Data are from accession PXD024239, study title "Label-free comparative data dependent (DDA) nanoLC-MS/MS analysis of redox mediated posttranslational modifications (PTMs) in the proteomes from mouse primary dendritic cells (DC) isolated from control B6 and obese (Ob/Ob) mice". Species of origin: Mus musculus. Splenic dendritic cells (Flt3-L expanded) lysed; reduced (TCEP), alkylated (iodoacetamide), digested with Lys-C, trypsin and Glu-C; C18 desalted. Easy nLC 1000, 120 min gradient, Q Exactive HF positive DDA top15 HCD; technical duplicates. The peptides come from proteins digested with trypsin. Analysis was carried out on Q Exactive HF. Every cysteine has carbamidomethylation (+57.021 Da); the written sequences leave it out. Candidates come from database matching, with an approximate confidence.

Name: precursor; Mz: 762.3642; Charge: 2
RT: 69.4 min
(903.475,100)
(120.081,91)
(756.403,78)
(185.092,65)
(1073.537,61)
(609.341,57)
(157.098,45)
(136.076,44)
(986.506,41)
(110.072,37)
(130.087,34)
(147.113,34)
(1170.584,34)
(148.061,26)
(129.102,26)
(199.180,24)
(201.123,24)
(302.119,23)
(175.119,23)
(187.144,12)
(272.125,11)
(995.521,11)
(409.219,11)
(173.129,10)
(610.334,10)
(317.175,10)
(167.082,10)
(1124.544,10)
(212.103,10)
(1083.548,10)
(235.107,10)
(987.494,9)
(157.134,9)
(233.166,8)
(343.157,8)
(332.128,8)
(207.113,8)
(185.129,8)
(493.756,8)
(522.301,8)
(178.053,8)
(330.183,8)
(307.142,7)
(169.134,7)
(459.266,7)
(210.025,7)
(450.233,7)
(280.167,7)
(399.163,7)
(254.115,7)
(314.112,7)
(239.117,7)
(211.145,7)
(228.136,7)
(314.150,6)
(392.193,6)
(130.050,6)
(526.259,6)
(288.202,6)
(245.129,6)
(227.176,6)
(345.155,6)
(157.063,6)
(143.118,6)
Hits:
1. TTSPSM[Oxidation]FFSLFSR	confident, 99%
Modifications: oxidation on M6
Calculated mass: 1522.7126 Da
Mass error: +0.8 ppm
Intensity explained: 46%
Bonds covered: 6 of 12
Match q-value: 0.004
From protein: Formin-like protein 1 (Fmnl1, Q9JL26)
Location: 975-987
Order taken from the database: T1-M6, F11-S12
Labelled peaks:
  903.48 y7+
  120.08 immonium F
  756.40 y6+
  185.09 b2-H2O+
  1073.54 y9-CH4SO+
  609.34 y5+
  986.51 y8-CH4SO+
  175.12 y1+
  272.13 b3-H2O+
  409.22 y3+
  332.13 int PSM[Oxidation]
  522.30 y4+
  392.19 y3-NH3+